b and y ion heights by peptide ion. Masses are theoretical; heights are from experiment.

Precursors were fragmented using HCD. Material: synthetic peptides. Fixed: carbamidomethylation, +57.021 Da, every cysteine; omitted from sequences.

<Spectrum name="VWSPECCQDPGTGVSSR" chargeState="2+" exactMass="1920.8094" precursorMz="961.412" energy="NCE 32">
<peaks>
  <Peak mass_to_charge="175.119" intensity="23" ann="y(1)+"/>
  <Peak mass_to_charge="262.151" intensity="29" ann="y(2)+"/>
  <Peak mass_to_charge="286.155" intensity="140" ann="b(2)+"/>
  <Peak mass_to_charge="349.183" intensity="155" ann="y(3)+"/>
  <Peak mass_to_charge="373.187" intensity="57" ann="b(3)+"/>
  <Peak mass_to_charge="448.251" intensity="20" ann="y(4)+"/>
  <Peak mass_to_charge="505.273" intensity="103" ann="y(5)+"/>
  <Peak mass_to_charge="599.282" intensity="10" ann="b(5)+"/>
  <Peak mass_to_charge="606.321" intensity="35" ann="y(6)+"/>
  <Peak mass_to_charge="662.274" intensity="51" ann="y(12)++"/>
  <Peak mass_to_charge="663.342" intensity="36" ann="y(7)+"/>
  <Peak mass_to_charge="759.313" intensity="7" ann="b(6)+"/>
  <Peak mass_to_charge="760.395" intensity="999" ann="y(8)+"/>
  <Peak mass_to_charge="775.322" intensity="642" ann="y(14)++"/>
  <Peak mass_to_charge="818.838" intensity="317" ann="y(15)++"/>
  <Peak mass_to_charge="875.422" intensity="133" ann="y(9)+"/>
  <Peak mass_to_charge="911.878" intensity="19" ann="y(16)++"/>
  <Peak mass_to_charge="1003.480" intensity="80" ann="y(10)+"/>
  <Peak mass_to_charge="1162.429" intensity="23" ann="b(9)+"/>
  <Peak mass_to_charge="1163.511" intensity="110" ann="y(11)+"/>
  <Peak mass_to_charge="1323.542" intensity="123" ann="y(12)+"/>
  <Peak mass_to_charge="1452.584" intensity="31" ann="y(13)+"/>
  <Peak mass_to_charge="1549.637" intensity="116" ann="y(14)+"/>
  <Peak mass_to_charge="1636.669" intensity="67" ann="y(15)+"/>
</peaks>
</Spectrum>

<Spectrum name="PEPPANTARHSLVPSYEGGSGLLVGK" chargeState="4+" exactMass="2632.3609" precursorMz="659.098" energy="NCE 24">
<peaks>
  <Peak mass_to_charge="147.113" intensity="25" ann="y(1)+"/>
  <Peak mass_to_charge="204.134" intensity="175" ann="y(2)+"/>
  <Peak mass_to_charge="227.103" intensity="115" ann="b(2)+"/>
  <Peak mass_to_charge="303.203" intensity="63" ann="y(3)+"/>
  <Peak mass_to_charge="324.155" intensity="15" ann="b(3)+"/>
  <Peak mass_to_charge="365.727" intensity="18" ann="y(8)++"/>
  <Peak mass_to_charge="386.860" intensity="27" ann="b(11)+++"/>
  <Peak mass_to_charge="416.287" intensity="43" ann="y(4)+"/>
  <Peak mass_to_charge="424.555" intensity="38" ann="b(12)+++"/>
  <Peak mass_to_charge="457.577" intensity="125" ann="b(13)+++"/>
  <Peak mass_to_charge="458.759" intensity="34" ann="y(10)++"/>
  <Peak mass_to_charge="489.928" intensity="20" ann="b(14)+++"/>
  <Peak mass_to_charge="492.245" intensity="13" ann="b(5)+"/>
  <Peak mass_to_charge="518.939" intensity="108" ann="b(15)+++"/>
  <Peak mass_to_charge="529.371" intensity="17" ann="y(5)+"/>
  <Peak mass_to_charge="540.290" intensity="77" ann="y(11)++"/>
  <Peak mass_to_charge="579.786" intensity="33" ann="b(11)++"/>
  <Peak mass_to_charge="586.392" intensity="84" ann="y(6)+"/>
  <Peak mass_to_charge="616.308" intensity="386" ann="b(17)+++"/>
  <Peak mass_to_charge="632.333" intensity="552" ann="y(13)++"/>
  <Peak mass_to_charge="635.315" intensity="162" ann="b(18)+++"/>
  <Peak mass_to_charge="636.328" intensity="224" ann="b(12)++"/>
  <Peak mass_to_charge="654.322" intensity="146" ann="b(19)+++"/>
  <Peak mass_to_charge="683.333" intensity="43" ann="b(20)+++"/>
  <Peak mass_to_charge="685.862" intensity="999" ann="b(13)++"/>
  <Peak mass_to_charge="702.340" intensity="31" ann="b(21)+++"/>
  <Peak mass_to_charge="730.446" intensity="131" ann="y(8)+"/>
  <Peak mass_to_charge="740.034" intensity="33" ann="b(22)+++"/>
  <Peak mass_to_charge="777.729" intensity="25" ann="b(23)+++"/>
  <Peak mass_to_charge="777.905" intensity="206" ann="b(15)++"/>
  <Peak mass_to_charge="787.467" intensity="458" ann="y(9)+"/>
  <Peak mass_to_charge="803.096" intensity="98" ann="y(24)+++"/>
  <Peak mass_to_charge="859.436" intensity="137" ann="b(16)++"/>
  <Peak mass_to_charge="916.510" intensity="141" ann="y(10)+"/>
  <Peak mass_to_charge="923.958" intensity="58" ann="b(17)++"/>
  <Peak mass_to_charge="1079.573" intensity="37" ann="y(11)+"/>
  <Peak mass_to_charge="1109.548" intensity="20" ann="b(22)++"/>
  <Peak mass_to_charge="1166.605" intensity="38" ann="y(12)+"/>
  <Peak mass_to_charge="1263.658" intensity="44" ann="y(13)+"/>
</peaks>
</Spectrum>

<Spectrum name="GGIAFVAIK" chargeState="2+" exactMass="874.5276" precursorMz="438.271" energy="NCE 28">
<peaks>
  <Peak mass_to_charge="147.113" intensity="394" ann="y(1)+"/>
  <Peak mass_to_charge="228.134" intensity="536" ann="b(3)+"/>
  <Peak mass_to_charge="260.197" intensity="280" ann="y(2)+"/>
  <Peak mass_to_charge="289.189" intensity="66" ann="y(5)++"/>
  <Peak mass_to_charge="299.171" intensity="179" ann="b(4)+"/>
  <Peak mass_to_charge="324.708" intensity="56" ann="y(6)++"/>
  <Peak mass_to_charge="331.234" intensity="723" ann="y(3)+"/>
  <Peak mass_to_charge="430.302" intensity="359" ann="y(4)+"/>
  <Peak mass_to_charge="446.240" intensity="377" ann="b(5)+"/>
  <Peak mass_to_charge="545.308" intensity="64" ann="b(6)+"/>
  <Peak mass_to_charge="577.371" intensity="999" ann="y(5)+"/>
  <Peak mass_to_charge="616.345" intensity="329" ann="b(7)+"/>
  <Peak mass_to_charge="648.408" intensity="344" ann="y(6)+"/>
</peaks>
</Spectrum>

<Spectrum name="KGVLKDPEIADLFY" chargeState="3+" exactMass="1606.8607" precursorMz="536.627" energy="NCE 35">
<peaks>
  <Peak mass_to_charge="182.081" intensity="999" ann="y(1)+"/>
  <Peak mass_to_charge="186.124" intensity="9" ann="b(2)+"/>
  <Peak mass_to_charge="285.192" intensity="34" ann="b(3)+"/>
  <Peak mass_to_charge="329.150" intensity="118" ann="y(2)+"/>
  <Peak mass_to_charge="398.276" intensity="88" ann="b(4)+"/>
  <Peak mass_to_charge="434.250" intensity="48" ann="b(8)++"/>
  <Peak mass_to_charge="490.792" intensity="125" ann="b(9)++"/>
  <Peak mass_to_charge="526.311" intensity="60" ann="b(10)++"/>
  <Peak mass_to_charge="526.371" intensity="11" ann="b(5)+"/>
  <Peak mass_to_charge="583.824" intensity="700" ann="b(11)++"/>
  <Peak mass_to_charge="640.366" intensity="150" ann="b(12)++"/>
  <Peak mass_to_charge="641.398" intensity="56" ann="b(6)+"/>
  <Peak mass_to_charge="713.901" intensity="11" ann="b(13)++"/>
  <Peak mass_to_charge="738.451" intensity="4" ann="b(7)+"/>
  <Peak mass_to_charge="867.493" intensity="40" ann="b(8)+"/>
  <Peak mass_to_charge="980.578" intensity="30" ann="b(9)+"/>
  <Peak mass_to_charge="1051.615" intensity="12" ann="b(10)+"/>
  <Peak mass_to_charge="1166.642" intensity="57" ann="b(11)+"/>
  <Peak mass_to_charge="1279.726" intensity="18" ann="b(12)+"/>
</peaks>
</Spectrum>

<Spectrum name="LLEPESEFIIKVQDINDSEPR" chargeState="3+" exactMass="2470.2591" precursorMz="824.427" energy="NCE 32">
<peaks>
  <Peak mass_to_charge="175.119" intensity="67" ann="y(1)+"/>
  <Peak mass_to_charge="227.175" intensity="999" ann="b(2)+"/>
  <Peak mass_to_charge="272.172" intensity="426" ann="y(2)+"/>
  <Peak mass_to_charge="356.218" intensity="199" ann="b(3)+"/>
  <Peak mass_to_charge="401.214" intensity="19" ann="y(3)+"/>
  <Peak mass_to_charge="488.246" intensity="286" ann="y(4)+"/>
  <Peak mass_to_charge="603.273" intensity="78" ann="y(5)+"/>
  <Peak mass_to_charge="650.828" intensity="171" ann="y(11)++"/>
  <Peak mass_to_charge="669.345" intensity="19" ann="b(6)+"/>
  <Peak mass_to_charge="707.370" intensity="156" ann="y(12)++"/>
  <Peak mass_to_charge="717.316" intensity="183" ann="y(6)+"/>
  <Peak mass_to_charge="763.912" intensity="113" ann="y(13)++"/>
  <Peak mass_to_charge="798.388" intensity="30" ann="b(7)+"/>
  <Peak mass_to_charge="830.400" intensity="180" ann="y(7)+"/>
  <Peak mass_to_charge="837.446" intensity="218" ann="y(14)++"/>
  <Peak mass_to_charge="901.968" intensity="60" ann="y(15)++"/>
  <Peak mass_to_charge="945.456" intensity="385" ann="b(8)+"/>
  <Peak mass_to_charge="1010.005" intensity="105" ann="y(17)++"/>
  <Peak mass_to_charge="1058.531" intensity="777" ann="y(18)++"/>
  <Peak mass_to_charge="1058.540" intensity="777" ann="b(9)+"/>
  <Peak mass_to_charge="1073.486" intensity="263" ann="y(9)+"/>
  <Peak mass_to_charge="1123.053" intensity="179" ann="y(19)++"/>
  <Peak mass_to_charge="1171.625" intensity="22" ann="b(10)+"/>
  <Peak mass_to_charge="1172.554" intensity="307" ann="y(10)+"/>
  <Peak mass_to_charge="1300.649" intensity="244" ann="y(11)+"/>
  <Peak mass_to_charge="1413.733" intensity="163" ann="y(12)+"/>
  <Peak mass_to_charge="1526.817" intensity="50" ann="y(13)+"/>
</peaks>
</Spectrum>

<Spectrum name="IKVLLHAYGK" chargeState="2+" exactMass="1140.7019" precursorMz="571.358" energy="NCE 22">
<peaks>
  <Peak mass_to_charge="147.113" intensity="41" ann="y(1)+"/>
  <Peak mass_to_charge="204.134" intensity="78" ann="y(2)+"/>
  <Peak mass_to_charge="242.186" intensity="464" ann="b(2)+"/>
  <Peak mass_to_charge="341.255" intensity="127" ann="b(3)+"/>
  <Peak mass_to_charge="367.198" intensity="60" ann="y(3)+"/>
  <Peak mass_to_charge="438.235" intensity="75" ann="y(4)+"/>
  <Peak mass_to_charge="450.769" intensity="97" ann="y(8)++"/>
  <Peak mass_to_charge="454.339" intensity="93" ann="b(4)+"/>
  <Peak mass_to_charge="514.816" intensity="309" ann="y(9)++"/>
  <Peak mass_to_charge="567.423" intensity="107" ann="b(5)+"/>
  <Peak mass_to_charge="575.294" intensity="246" ann="y(5)+"/>
  <Peak mass_to_charge="688.378" intensity="179" ann="y(6)+"/>
  <Peak mass_to_charge="704.482" intensity="75" ann="b(6)+"/>
  <Peak mass_to_charge="775.519" intensity="53" ann="b(7)+"/>
  <Peak mass_to_charge="801.462" intensity="374" ann="y(7)+"/>
  <Peak mass_to_charge="900.530" intensity="999" ann="y(8)+"/>
  <Peak mass_to_charge="938.582" intensity="75" ann="b(8)+"/>
  <Peak mass_to_charge="995.604" intensity="36" ann="b(9)+"/>
</peaks>
</Spectrum>

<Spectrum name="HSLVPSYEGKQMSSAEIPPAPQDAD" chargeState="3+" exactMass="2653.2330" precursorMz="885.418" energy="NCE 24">
<peaks>
  <Peak mass_to_charge="225.098" intensity="27" ann="b(2)+"/>
  <Peak mass_to_charge="338.182" intensity="34" ann="b(3)+"/>
  <Peak mass_to_charge="437.251" intensity="271" ann="b(4)+"/>
  <Peak mass_to_charge="545.220" intensity="117" ann="y(5)+"/>
  <Peak mass_to_charge="613.812" intensity="12" ann="b(11)++"/>
  <Peak mass_to_charge="713.310" intensity="15" ann="y(7)+"/>
  <Peak mass_to_charge="784.399" intensity="31" ann="b(7)+"/>
  <Peak mass_to_charge="801.883" intensity="12" ann="b(15)++"/>
  <Peak mass_to_charge="810.363" intensity="999" ann="y(8)+"/>
  <Peak mass_to_charge="866.404" intensity="227" ann="b(16)++"/>
  <Peak mass_to_charge="913.441" intensity="37" ann="b(8)+"/>
  <Peak mass_to_charge="922.946" intensity="409" ann="b(17)++"/>
  <Peak mass_to_charge="923.447" intensity="370" ann="y(9)+"/>
  <Peak mass_to_charge="971.472" intensity="17" ann="b(18)++"/>
  <Peak mass_to_charge="1055.517" intensity="80" ann="b(20)++"/>
  <Peak mass_to_charge="1225.586" intensity="14" ann="b(23)++"/>
  <Peak mass_to_charge="1226.616" intensity="13" ann="b(11)+"/>
  <Peak mass_to_charge="1844.885" intensity="13" ann="b(17)+"/>
</peaks>
</Spectrum>